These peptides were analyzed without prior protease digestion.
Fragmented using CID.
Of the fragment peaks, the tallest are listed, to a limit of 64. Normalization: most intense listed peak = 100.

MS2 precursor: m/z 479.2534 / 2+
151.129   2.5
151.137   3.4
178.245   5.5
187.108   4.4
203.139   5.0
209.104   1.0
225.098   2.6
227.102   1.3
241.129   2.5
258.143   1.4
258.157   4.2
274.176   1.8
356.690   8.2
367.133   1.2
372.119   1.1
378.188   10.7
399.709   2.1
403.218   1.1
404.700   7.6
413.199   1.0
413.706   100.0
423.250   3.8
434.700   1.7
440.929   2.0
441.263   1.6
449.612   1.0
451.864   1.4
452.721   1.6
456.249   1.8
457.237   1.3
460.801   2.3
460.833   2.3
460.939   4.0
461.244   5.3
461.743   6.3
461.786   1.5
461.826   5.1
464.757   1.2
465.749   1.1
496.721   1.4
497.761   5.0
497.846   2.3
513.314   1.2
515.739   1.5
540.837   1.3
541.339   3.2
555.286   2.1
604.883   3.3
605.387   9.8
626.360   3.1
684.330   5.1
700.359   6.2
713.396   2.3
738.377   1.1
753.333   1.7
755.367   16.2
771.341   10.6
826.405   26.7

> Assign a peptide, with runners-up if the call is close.
TRPEAEAAL (near certain, 99%)

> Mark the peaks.
203.139 -> y2, 274.176 -> y3, 403.218 -> y4, 258.157 -> b2, 555.286 -> b5, 684.330 -> b6, 755.367 -> b7, 378.188 -> b7++, 826.405 -> b8, 413.706 -> b8++, 456.249 -> y5-H2O, 241.129 -> b2-NH3, 404.700 -> b8-H2O++, 227.102 -> int PE

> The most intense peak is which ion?
m/z 413.706 = b8++; the first 8 residues (TRPEAEAA), charge 2+.

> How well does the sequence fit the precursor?
The theoretical value, m/z 479.2536, yields a relative error of -0.5 ppm.

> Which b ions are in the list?
b2, b5, b6, b7 and b8.